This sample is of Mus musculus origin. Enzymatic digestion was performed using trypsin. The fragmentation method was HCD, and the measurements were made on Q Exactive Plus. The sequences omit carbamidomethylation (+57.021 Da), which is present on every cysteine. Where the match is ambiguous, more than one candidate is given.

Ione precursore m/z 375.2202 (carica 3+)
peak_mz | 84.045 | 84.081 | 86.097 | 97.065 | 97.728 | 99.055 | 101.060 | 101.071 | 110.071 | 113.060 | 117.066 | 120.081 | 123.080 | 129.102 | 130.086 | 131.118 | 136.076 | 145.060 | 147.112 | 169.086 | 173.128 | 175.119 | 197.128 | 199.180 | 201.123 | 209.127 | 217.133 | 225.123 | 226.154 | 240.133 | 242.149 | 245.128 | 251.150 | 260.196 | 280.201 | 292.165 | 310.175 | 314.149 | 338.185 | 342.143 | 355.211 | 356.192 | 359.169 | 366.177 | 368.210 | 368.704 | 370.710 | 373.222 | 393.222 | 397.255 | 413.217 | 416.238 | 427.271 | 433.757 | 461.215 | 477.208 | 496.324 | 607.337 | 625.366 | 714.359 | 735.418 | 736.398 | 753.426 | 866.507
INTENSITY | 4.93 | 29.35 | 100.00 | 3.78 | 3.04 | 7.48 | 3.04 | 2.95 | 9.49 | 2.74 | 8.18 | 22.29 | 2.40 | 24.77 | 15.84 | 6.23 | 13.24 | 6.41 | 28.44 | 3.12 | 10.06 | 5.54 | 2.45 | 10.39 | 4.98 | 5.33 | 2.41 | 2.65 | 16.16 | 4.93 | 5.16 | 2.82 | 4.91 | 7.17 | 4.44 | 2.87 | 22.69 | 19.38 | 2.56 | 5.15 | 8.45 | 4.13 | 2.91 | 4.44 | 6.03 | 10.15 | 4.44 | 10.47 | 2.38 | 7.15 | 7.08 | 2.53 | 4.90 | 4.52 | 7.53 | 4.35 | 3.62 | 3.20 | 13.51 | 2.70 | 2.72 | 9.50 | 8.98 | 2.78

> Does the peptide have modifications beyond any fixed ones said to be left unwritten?
Modifications to report: none.

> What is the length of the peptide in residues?
It has 10 residues.

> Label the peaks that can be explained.
147.112 is y1, 260.196 is y2, 397.255 is y3, 496.324 is y4, 625.366 is y5, 753.426 is y6, 866.507 is y7, 433.757 is y7++, 145.060 is b2, 129.102 is y1-H2O, 130.086 is y1-NH3, 735.418 is y6-H2O, 736.398 is y6-NH3, 368.210 is y6-H2O++, 368.704 is y6-NH3++, 240.133 is b3-H2O, 117.066 is a2, 173.128 is int. SI-CO, 201.123 is int. SI, 242.149 is int. LQ, 251.150 is int. HL, 366.177 is int. EVH, 84.045 is imm(E-H2O), 84.081 is imm(K-NH3), 86.097 is imm(L/I), 101.071 is imm(Q), 110.071 is imm(H)

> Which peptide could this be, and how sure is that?
1) GSILQEVHLK - firm

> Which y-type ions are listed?
y1, y2, y3, y4, y5, y6 and y7.